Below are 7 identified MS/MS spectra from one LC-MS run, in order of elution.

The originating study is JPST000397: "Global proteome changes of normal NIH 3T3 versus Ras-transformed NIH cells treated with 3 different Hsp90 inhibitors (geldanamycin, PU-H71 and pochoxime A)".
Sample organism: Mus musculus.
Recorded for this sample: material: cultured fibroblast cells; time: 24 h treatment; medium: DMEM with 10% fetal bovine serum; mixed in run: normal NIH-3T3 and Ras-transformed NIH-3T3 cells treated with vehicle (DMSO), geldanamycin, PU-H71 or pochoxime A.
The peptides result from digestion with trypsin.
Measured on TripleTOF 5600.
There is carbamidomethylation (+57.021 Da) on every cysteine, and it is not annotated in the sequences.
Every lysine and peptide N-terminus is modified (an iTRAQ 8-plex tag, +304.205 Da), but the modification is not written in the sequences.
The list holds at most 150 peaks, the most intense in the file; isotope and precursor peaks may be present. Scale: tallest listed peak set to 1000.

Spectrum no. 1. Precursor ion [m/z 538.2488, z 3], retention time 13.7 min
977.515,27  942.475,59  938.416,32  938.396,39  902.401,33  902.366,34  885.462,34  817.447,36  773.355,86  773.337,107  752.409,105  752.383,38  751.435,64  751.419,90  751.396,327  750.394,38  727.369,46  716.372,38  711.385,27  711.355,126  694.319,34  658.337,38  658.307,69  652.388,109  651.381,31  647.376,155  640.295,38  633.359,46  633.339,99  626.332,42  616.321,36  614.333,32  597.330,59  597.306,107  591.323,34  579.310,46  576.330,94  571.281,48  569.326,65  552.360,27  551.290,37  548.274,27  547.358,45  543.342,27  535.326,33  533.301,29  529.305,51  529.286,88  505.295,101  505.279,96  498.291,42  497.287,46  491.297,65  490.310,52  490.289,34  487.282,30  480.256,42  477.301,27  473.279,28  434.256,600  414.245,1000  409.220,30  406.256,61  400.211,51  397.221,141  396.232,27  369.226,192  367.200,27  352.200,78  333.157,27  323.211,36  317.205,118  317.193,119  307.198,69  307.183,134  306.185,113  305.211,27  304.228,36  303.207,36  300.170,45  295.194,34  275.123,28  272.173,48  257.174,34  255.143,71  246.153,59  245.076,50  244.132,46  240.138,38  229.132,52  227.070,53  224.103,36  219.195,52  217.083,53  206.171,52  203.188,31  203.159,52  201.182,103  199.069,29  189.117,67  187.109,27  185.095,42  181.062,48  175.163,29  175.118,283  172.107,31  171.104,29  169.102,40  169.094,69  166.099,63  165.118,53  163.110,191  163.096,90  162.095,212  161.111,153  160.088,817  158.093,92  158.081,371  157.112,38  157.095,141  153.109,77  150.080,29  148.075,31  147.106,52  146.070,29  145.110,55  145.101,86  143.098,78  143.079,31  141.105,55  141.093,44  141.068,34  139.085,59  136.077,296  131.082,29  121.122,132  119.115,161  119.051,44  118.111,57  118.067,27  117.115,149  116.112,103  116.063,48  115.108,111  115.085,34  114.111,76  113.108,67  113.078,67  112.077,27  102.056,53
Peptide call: EYNEDEDPAAR
Match confidence: 99%
Mods: only the fixed ones
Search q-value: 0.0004
Taxon: Mus musculus
Measured neutral mass: 1611.725 Da
Stretches of unproven order: E6-D7
Explained peaks:
* 175.12 = y1 +R
* 246.15 = y2 +A
* 317.19 = y3 +A
* 414.25 = y4 +P
* 658.31 = y6 +ED
* 773.34 = y7 +D
* 902.37 = y8 +E
* 434.26 = b1 +E
* 597.33 = b2 +Y
* 711.36 = b3 +N
* 158.09 = y1-NH3
* 229.13 = y2-NH3
* 300.17 = y3-NH3
* 396.23 = y4-H2O
* 397.22 = y4-NH3
* 640.30 = y6-H2O
* 579.31 = b2-H2O
* 694.32 = b3-NH3
* 938.40 = b5-NH3
* 406.26 = a1
* 569.33 = a2
* 102.06 = imm E
* 136.08 = imm Y
* 305.21 = tag ion
* 113.11 = tag reporter
* 114.11 = tag reporter
* 115.11 = tag reporter
* 116.11 = tag reporter
* 117.12 = tag reporter
* 118.11 = tag reporter
* 119.12 = tag reporter
* 121.12 = tag reporter

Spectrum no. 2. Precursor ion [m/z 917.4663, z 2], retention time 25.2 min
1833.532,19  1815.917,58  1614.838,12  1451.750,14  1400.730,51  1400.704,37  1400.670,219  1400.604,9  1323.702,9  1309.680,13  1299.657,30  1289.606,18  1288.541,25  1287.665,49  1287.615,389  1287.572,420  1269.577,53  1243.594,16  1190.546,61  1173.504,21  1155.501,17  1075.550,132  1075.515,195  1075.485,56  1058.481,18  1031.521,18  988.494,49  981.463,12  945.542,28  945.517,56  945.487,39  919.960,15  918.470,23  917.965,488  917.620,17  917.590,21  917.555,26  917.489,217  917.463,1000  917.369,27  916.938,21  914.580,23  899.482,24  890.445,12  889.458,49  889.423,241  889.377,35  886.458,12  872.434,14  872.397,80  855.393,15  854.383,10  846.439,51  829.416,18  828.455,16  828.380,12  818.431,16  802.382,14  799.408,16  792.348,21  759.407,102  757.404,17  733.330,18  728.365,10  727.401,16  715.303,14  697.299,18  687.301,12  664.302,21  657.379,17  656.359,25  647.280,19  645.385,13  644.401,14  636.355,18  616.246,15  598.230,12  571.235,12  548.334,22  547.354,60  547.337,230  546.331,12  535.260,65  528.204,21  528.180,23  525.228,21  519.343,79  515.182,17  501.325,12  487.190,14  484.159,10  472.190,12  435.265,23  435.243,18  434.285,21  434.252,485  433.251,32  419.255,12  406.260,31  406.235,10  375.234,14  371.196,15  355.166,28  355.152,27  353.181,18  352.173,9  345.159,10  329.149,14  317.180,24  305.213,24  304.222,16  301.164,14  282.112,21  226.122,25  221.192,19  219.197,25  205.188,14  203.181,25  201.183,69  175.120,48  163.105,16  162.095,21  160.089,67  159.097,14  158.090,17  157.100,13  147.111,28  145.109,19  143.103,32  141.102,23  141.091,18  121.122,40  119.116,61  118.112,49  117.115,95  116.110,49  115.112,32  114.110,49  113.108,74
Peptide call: ELPDSVPQECTVR
Match confidence: 99%
Mods: only the fixed ones
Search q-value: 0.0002
Taxon: Mus musculus
Measured neutral mass: 1832.918 Da
Stretches of unproven order: T11-V12
Explained peaks:
* 175.12 = y1 +R
* 375.23 = y3 +TV
* 535.26 = y4 +C
* 664.30 = y5 +E
* 792.35 = y6 +Q
* 889.42 = y7 +P
* 988.49 = y8 +V
* 1075.52 = y9 +S
* 1190.55 = y10 +D
* 1287.62 = y11 +P
* 1400.67 = y12 +L
* 434.25 = b1 +E
* 547.34 = b2 +L
* 644.40 = b3 +P
* 759.41 = b4 +D
* 846.44 = b5 +S
* 945.52 = b6 +V
* 1299.66 = b9 +PQE
* 158.09 = y1-NH3
* 647.28 = y5-NH3
* 872.40 = y7-NH3
* 1058.48 = y9-NH3
* 1173.50 = y10-NH3
* 1269.58 = y11-H2O
* 828.46 = b5-H2O
* 406.26 = a1
* 519.34 = a2
* 917.46 = parent²⁺
* 715.30 = int. PQECTV
* 305.21 = tag ion
* 113.11 = tag reporter
* 114.11 = tag reporter
* 115.11 = tag reporter
* 116.11 = tag reporter
* 117.12 = tag reporter
* 118.11 = tag reporter
* 119.12 = tag reporter
* 121.12 = tag reporter

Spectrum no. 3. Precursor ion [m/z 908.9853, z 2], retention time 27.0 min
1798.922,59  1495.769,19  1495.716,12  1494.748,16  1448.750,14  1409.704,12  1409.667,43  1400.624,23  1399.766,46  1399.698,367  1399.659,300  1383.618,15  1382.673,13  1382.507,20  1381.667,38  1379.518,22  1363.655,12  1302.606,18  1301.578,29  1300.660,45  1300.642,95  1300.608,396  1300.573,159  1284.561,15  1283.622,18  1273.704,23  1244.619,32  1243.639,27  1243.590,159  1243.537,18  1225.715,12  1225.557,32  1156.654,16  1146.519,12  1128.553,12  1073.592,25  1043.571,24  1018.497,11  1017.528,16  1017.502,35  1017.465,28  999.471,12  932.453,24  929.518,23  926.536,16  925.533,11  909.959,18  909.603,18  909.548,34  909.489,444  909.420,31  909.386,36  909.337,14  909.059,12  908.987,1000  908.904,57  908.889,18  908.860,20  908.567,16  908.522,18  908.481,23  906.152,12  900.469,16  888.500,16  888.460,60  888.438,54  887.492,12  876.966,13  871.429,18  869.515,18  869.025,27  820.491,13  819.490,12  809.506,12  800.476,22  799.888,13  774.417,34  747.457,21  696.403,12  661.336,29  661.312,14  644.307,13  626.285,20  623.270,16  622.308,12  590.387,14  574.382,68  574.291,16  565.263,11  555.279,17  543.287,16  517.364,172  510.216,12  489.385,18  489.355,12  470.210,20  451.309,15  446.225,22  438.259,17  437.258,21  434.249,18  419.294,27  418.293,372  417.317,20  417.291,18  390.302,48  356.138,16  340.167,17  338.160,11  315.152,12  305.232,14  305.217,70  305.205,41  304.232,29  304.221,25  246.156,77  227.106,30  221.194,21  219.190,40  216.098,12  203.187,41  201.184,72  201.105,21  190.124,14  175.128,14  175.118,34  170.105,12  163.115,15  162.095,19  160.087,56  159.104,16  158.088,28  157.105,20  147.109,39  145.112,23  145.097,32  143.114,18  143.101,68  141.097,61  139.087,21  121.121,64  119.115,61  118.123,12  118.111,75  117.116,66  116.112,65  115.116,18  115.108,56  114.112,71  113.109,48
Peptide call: IVGPEENLSQAEAR
Match confidence: 99%
Mods: only the fixed ones
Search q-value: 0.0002
Taxon: Mus musculus
Measured neutral mass: 1815.956 Da
Stretches of unproven order: Q10-E12
Explained peaks:
* 175.12 = y1 +R
* 246.16 = y2 +A
* 574.29 = y5 +QAE
* 661.34 = y6 +S
* 774.42 = y7 +L
* 888.46 = y8 +N
* 1017.50 = y9 +E
* 1146.52 = y10 +E
* 1243.59 = y11 +P
* 622.31 = y11²⁺
* 1300.61 = y12 +G
* 1399.70 = y13 +V
* 418.29 = b1 +I
* 517.36 = b2 +V
* 574.38 = b3 +G
* 800.48 = b5 +PE
* 929.52 = b6 +E
* 1043.57 = b7 +N
* 1156.65 = b8 +L
* 644.31 = y6-NH3
* 871.43 = y8-NH3
* 999.47 = y9-H2O
* 565.26 = y10-NH3²⁺
* 1225.56 = y11-H2O
* 1381.67 = y13-H2O
* 390.30 = a1
* 900.47 = parent-NH3²⁺
* 908.99 = parent²⁺
* 216.10 = int. SQ
* 113.11 = tag reporter
* 114.11 = tag reporter
* 115.11 = tag reporter
* 115.12 = tag reporter
* 116.11 = tag reporter
* 117.12 = tag reporter
* 118.11 = tag reporter
* 118.12 = tag reporter
* 119.12 = tag reporter
* 121.12 = tag reporter
* 419.29 = b1 iso1
* 1018.50 = y9 iso1
* 1382.67 = y13-H2O iso1

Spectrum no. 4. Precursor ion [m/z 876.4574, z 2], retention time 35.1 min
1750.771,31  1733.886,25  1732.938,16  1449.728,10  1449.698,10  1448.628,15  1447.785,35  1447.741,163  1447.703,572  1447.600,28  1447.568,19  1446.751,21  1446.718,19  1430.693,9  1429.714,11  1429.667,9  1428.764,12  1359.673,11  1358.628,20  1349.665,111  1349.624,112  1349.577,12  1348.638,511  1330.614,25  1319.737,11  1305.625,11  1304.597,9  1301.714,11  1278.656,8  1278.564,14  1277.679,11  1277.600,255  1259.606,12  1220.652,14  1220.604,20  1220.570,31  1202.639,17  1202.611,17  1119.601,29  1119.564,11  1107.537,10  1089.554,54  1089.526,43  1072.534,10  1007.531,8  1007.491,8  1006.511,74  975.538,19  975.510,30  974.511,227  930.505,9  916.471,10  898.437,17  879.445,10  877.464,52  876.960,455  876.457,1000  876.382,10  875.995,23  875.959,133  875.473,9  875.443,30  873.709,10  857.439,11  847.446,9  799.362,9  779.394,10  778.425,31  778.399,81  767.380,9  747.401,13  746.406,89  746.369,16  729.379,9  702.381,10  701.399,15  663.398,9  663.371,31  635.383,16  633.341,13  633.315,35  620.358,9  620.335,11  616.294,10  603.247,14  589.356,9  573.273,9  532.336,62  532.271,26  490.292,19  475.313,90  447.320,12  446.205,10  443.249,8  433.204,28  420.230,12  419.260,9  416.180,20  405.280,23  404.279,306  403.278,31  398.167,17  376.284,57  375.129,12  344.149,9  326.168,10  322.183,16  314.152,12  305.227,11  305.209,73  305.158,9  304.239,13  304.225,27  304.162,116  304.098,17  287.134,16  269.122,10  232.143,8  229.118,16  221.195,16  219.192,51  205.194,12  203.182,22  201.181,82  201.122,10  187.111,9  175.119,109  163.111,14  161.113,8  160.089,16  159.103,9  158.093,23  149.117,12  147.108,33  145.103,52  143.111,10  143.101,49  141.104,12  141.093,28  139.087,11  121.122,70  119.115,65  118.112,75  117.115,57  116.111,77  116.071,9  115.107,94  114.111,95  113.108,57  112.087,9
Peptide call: VAGMDVELTVEER
Match confidence: 99%
Mods: only the fixed ones
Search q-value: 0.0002
Taxon: Mus musculus
Measured neutral mass: 1750.900 Da
Stretches of unproven order: V6-E7
Explained peaks:
* 175.12 = y1 +R
* 304.16 = y2 +E
* 433.20 = y3 +E
* 532.27 = y4 +V
* 633.32 = y5 +T
* 746.41 = y6 +L
* 974.51 = y8 +VE
* 1089.55 = y9 +D
* 1220.57 = y10 +M
* 1277.60 = y11 +G
* 1348.64 = y12 +A
* 404.28 = b1 +V
* 475.31 = b2 +A
* 532.34 = b3 +G
* 663.37 = b4 +M
* 778.40 = b5 +D
* 1006.51 = b7 +VE
* 1119.60 = b8 +L
* 1220.65 = b9 +T
* 1319.74 = b10 +V
* 158.09 = y1-NH3
* 287.13 = y2-NH3
* 416.18 = y3-NH3
* 616.29 = y5-NH3
* 729.38 = y6-NH3
* 857.44 = y7-H2O
* 1259.61 = y11-H2O
* 1330.61 = y12-H2O
* 1202.64 = b9-H2O
* 1301.71 = b10-H2O
* 376.28 = a1
* 447.32 = a2
* 635.38 = a4
* 876.46 = parent²⁺
* 201.12 = int. TV
* 229.12 = int. VE
* 304.10 = int. GMD
* 375.13 = int. AGMD
* 443.25 = int. VELT
* 112.09 = imm R-NH3
* 113.11 = tag reporter
* 114.11 = tag reporter
* 115.11 = tag reporter
* 116.11 = tag reporter
* 117.12 = tag reporter
* 118.11 = tag reporter
* 119.12 = tag reporter
* 121.12 = tag reporter
* 405.28 = b1 iso1
* 876.96 = parent²⁺ iso1
* 877.46 = parent²⁺ iso2
* 975.51 = y8 iso1

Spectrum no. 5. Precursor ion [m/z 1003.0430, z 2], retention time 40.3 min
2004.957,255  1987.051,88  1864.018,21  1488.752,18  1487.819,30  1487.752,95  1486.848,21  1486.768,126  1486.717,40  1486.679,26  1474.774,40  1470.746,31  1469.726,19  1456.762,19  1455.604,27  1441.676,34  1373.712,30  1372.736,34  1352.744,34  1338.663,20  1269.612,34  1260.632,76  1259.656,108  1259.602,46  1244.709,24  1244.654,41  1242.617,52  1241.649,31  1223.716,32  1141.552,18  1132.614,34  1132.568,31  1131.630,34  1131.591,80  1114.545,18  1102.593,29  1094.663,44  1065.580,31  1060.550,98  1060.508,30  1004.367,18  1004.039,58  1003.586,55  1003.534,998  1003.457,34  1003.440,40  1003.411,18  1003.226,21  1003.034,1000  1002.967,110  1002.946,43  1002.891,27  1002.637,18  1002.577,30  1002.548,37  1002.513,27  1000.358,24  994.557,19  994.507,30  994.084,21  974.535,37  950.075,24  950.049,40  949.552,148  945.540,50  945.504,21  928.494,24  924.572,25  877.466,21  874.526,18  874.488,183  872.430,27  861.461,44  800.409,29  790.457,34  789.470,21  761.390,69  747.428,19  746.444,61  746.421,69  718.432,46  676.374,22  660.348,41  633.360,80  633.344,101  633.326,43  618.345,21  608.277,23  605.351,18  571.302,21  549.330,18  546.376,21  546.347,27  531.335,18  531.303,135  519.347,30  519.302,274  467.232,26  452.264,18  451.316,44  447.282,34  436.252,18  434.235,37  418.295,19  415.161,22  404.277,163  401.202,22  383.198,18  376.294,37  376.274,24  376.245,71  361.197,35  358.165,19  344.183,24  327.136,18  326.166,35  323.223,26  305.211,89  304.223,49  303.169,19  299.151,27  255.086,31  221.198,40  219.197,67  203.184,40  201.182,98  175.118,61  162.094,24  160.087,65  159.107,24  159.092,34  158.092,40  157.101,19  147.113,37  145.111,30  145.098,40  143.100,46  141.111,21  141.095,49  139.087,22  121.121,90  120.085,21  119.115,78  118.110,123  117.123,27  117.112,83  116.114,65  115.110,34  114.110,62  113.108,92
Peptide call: VDNIQAGELTEGIWR
Match confidence: 90%
Mods: only the fixed ones
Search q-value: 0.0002
Taxon: Mus musculus
Measured neutral mass: 2004.071 Da
Stretches of unproven order: G7-E8, G12-I13
Explained peaks:
* 175.12 = y1 +R
* 361.20 = y2 +W
* 531.30 = y4 +GI
* 660.35 = y5 +E
* 761.39 = y6 +T
* 1060.55 = y9 +GEL
* 1259.66 = y11 +QA
* 1372.74 = y12 +I
* 1486.77 = y13 +N
* 404.28 = b1 +V
* 519.30 = b2 +D
* 633.34 = b3 +N
* 746.44 = b4 +I
* 874.49 = b5 +Q
* 945.54 = b6 +A
* 1131.59 = b8 +GE
* 1244.65 = b9 +L
* 1474.77 = b11 +TE
* 158.09 = y1-NH3
* 1241.65 = y11-H2O
* 1242.62 = y11-NH3
* 1469.73 = y13-NH3
* 928.49 = b6-NH3
* 1114.55 = b8-NH3
* 1456.76 = b11-H2O
* 605.35 = a3
* 994.51 = parent-NH3²⁺
* 1003.03 = parent²⁺
* 344.18 = int. ELT
* 401.20 = int. GELT
* 159.09 = imm W
* 305.21 = tag ion
* 113.11 = tag reporter
* 114.11 = tag reporter
* 115.11 = tag reporter
* 116.11 = tag reporter
* 117.11 = tag reporter
* 118.11 = tag reporter
* 119.12 = tag reporter
* 121.12 = tag reporter

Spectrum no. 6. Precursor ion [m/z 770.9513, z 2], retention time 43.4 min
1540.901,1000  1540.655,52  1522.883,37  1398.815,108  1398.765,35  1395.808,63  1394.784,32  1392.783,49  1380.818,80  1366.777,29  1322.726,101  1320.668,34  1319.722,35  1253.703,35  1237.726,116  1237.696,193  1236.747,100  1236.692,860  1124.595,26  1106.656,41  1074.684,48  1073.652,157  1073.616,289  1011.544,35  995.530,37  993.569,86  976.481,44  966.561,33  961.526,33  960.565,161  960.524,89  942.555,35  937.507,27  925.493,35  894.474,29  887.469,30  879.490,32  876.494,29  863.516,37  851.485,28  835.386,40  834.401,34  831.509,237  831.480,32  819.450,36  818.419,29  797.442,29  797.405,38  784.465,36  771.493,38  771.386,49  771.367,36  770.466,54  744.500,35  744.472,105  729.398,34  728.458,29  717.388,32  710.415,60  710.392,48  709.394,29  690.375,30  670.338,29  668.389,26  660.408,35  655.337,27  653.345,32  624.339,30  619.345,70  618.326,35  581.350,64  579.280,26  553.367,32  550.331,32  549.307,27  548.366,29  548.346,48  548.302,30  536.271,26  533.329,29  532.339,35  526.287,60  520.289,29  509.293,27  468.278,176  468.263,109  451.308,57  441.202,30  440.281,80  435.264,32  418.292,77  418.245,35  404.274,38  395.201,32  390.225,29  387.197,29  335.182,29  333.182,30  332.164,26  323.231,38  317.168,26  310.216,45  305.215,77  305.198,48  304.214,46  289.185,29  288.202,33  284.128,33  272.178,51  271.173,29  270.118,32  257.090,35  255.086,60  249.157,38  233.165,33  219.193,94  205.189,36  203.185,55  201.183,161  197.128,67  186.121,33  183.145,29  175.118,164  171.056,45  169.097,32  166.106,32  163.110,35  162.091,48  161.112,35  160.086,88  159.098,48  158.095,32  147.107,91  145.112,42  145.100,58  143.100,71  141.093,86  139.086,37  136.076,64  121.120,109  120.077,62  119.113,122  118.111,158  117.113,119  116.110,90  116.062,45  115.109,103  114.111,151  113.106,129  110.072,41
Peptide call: YIESPVLFLR
Match confidence: 99%
Mods: only the fixed ones
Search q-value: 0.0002
Taxon: Mus musculus
Measured neutral mass: 1539.888 Da
Stretches of unproven order: none
Explained peaks:
* 175.12 = y1 +R
* 288.20 = y2 +L
* 435.26 = y3 +F
* 548.35 = y4 +L
* 744.47 = y6 +PV
* 831.51 = y7 +S
* 960.57 = y8 +E
* 1073.65 = y9 +I
* 468.28 = b1 +Y
* 581.35 = b2 +I
* 710.39 = b3 +E
* 797.44 = b4 +S
* 894.47 = b5 +P
* 993.57 = b6 +V
* 1106.66 = b7 +L
* 1253.70 = b8 +F
* 1366.78 = b9 +L
* 158.10 = y1-NH3
* 271.17 = y2-NH3
* 418.25 = y3-NH3
* 942.56 = y8-H2O
* 440.28 = a1
* 553.37 = a2
* 1540.90 = parent
* 136.08 = imm Y
* 113.11 = tag reporter
* 114.11 = tag reporter
* 115.11 = tag reporter
* 116.11 = tag reporter
* 117.11 = tag reporter
* 118.11 = tag reporter
* 119.11 = tag reporter
* 121.12 = tag reporter

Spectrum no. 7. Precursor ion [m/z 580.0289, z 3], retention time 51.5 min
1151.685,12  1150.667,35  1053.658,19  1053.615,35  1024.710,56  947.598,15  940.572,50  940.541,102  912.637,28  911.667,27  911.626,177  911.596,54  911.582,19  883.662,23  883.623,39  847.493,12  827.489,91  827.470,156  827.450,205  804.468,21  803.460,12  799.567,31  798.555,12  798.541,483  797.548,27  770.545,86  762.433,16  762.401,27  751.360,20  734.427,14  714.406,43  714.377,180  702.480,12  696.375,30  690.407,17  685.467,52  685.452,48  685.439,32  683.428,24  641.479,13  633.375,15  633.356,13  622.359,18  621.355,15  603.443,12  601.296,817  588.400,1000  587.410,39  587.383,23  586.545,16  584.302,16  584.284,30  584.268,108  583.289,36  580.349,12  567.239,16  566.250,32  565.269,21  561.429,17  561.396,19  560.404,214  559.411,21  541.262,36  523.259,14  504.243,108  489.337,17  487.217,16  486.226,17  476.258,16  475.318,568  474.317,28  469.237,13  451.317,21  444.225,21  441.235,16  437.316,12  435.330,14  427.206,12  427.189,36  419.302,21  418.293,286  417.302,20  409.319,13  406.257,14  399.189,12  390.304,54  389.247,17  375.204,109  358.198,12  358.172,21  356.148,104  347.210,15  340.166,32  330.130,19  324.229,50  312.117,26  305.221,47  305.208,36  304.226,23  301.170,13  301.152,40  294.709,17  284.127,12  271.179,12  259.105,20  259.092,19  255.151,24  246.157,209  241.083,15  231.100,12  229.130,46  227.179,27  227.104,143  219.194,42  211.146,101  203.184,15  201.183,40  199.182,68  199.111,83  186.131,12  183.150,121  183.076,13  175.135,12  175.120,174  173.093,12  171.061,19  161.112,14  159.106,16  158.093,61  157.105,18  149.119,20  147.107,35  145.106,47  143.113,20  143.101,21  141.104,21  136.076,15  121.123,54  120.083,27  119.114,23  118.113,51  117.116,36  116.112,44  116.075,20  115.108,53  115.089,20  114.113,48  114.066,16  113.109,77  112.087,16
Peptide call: LGLPLLLLPEEAR
Match confidence: 99%
Mods: only the fixed ones
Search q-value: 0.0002
Taxon: Mus musculus
Measured neutral mass: 1737.065 Da
Stretches of unproven order: none
Explained peaks:
* 175.12 = y1 +R
* 246.16 = y2 +A
* 375.20 = y3 +E
* 504.24 = y4 +E
* 601.30 = y5 +P
* 301.15 = y5²⁺
* 714.38 = y6 +L
* 827.47 = y7 +L
* 940.54 = y8 +L
* 1053.62 = y9 +L
* 1150.67 = y10 +P
* 418.29 = b1 +L
* 475.32 = b2 +G
* 588.40 = b3 +L
* 685.45 = b4 +P
* 798.54 = b5 +L
* 911.63 = b6 +L
* 1024.71 = b7 +L
* 158.09 = y1-NH3
* 229.13 = y2-NH3
* 358.17 = y3-NH3
* 486.23 = y4-H2O
* 487.22 = y4-NH3
* 583.29 = y5-H2O
* 584.27 = y5-NH3
* 696.38 = y6-H2O
* 390.30 = a1
* 560.40 = a3
* 770.55 = a5
* 183.15 = int. LP-CO
* 211.15 = int. LP
* 227.10 = int. PE
* 231.10 = int. EE-CO
* 241.08 = int. EE-H2O
* 259.09 = int. EE
* 312.12 = int. EEA-H2O
* 324.23 = int. LPL
* 330.13 = int. EEA
* 356.15 = int. PEE
* 437.32 = int. LPLL
* 112.09 = imm R-NH3
* 113.11 = tag reporter
* 114.11 = tag reporter
* 115.11 = tag reporter
* 116.11 = tag reporter
* 117.12 = tag reporter
* 118.11 = tag reporter
* 119.11 = tag reporter
* 912.64 = b6 iso1